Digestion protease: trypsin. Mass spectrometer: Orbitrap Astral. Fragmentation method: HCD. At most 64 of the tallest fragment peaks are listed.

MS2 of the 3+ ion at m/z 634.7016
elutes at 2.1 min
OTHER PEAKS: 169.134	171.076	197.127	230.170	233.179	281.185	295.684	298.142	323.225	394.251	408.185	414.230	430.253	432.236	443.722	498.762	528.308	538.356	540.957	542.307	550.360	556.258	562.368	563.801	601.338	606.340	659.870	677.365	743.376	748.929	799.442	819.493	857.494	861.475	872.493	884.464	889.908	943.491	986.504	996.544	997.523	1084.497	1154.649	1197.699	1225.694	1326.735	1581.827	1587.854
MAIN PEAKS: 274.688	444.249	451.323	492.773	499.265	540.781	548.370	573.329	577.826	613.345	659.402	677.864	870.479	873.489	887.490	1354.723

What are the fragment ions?
451.323 (y1); 548.370 (y2); 274.688 (y2++); 819.493 (y5); 295.684 (b2++); 887.490 (b5); 444.249 (b5++); 492.773 (b6++); 542.307 (b7++); 1154.649 (b8); 577.826 (b8++); 1225.694 (b9); 613.345 (b9++); 1354.723 (b10); 677.864 (b10++); 659.402 (y3-H2O); 573.329 (b2-NH3); 562.368 (a2); 1326.735 (a10); 169.134 (internal-PV-CO); 197.127 (internal-PV); 298.142 (internal-EPA)

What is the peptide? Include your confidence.
[TMTpro]-REPAEPVAAEPK[TMTpro] [0.99]

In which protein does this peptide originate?
PDZ and LIM domain protein 4 (PDLIM4, P50479), residues 195 to 206.

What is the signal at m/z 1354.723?
At m/z 1354.723 the ion is b10, which denotes the first 10 residues (REPAEPVAAE), charge 1+.